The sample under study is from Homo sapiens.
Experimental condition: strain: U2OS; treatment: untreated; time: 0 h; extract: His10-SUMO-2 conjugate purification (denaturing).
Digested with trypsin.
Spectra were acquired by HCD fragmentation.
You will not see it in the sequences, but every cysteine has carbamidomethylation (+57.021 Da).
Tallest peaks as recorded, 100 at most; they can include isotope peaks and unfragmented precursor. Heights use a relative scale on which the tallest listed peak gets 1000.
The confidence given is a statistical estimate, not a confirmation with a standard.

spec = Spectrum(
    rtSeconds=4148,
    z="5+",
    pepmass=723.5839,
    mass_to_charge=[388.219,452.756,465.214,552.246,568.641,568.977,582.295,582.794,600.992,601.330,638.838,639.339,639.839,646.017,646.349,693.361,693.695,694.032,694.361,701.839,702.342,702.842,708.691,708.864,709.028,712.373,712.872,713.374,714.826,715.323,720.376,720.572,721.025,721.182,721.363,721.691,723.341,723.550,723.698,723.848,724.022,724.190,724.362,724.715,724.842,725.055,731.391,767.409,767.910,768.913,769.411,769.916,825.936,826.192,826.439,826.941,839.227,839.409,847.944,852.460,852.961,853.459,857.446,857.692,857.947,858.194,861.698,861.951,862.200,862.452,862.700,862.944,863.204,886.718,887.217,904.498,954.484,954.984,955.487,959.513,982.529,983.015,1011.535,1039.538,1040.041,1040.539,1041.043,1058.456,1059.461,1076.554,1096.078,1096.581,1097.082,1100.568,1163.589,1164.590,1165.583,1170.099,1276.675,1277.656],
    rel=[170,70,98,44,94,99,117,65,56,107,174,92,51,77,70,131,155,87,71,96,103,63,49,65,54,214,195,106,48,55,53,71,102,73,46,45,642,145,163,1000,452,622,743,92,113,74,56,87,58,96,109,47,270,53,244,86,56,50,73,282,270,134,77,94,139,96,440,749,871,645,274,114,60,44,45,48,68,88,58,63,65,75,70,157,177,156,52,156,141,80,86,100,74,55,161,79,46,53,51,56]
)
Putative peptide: AVGSHIRGHYERILNPYNLFLSGDSLRCLQK [0.90]
Modified residues: only the fixed ones
Monoisotopic mass: 3612.8736 Da
Precursor error: +2.6 ppm
Protein match: Lysine-specific demethylase 5B (KDM5B, Q9UGL1)
Position in protein: 166-196
Labelled peaks:
y7: 904.50
y7^2: 452.76
y9: 1076.55
y10: 1163.59
y10^2: 582.30
y11: 1276.68
y11^2: 638.84
y12^2: 712.37
y13^2: 768.91
y14^2: 825.94
b15^2: 852.46
b15^3: 568.64
b16^3: 600.99
b18^2: 1039.54
b18^3: 693.36
b19^2: 1096.08
b15^3 iso1: 568.98
y10^2 iso1: 582.79
b16^3 iso1: 601.33
y11^2 iso1: 639.34
y11^2 iso2: 639.84
b18^3 iso1: 693.70
b18^3 iso2: 694.03
b18^3 iso3: 694.36
y12^2 iso1: 712.87
y12^2 iso2: 713.37
y13^2 iso1: 769.41
y13^2 iso2: 769.92
y14^2 iso1: 826.44
y14^2 iso2: 826.94
b15^2 iso1: 852.96
b15^2 iso2: 853.46
b18^2 iso1: 1040.04
b18^2 iso2: 1040.54
b18^2 iso3: 1041.04
b19^2 iso1: 1096.58
b19^2 iso2: 1097.08
y10 iso1: 1164.59
y10 iso2: 1165.58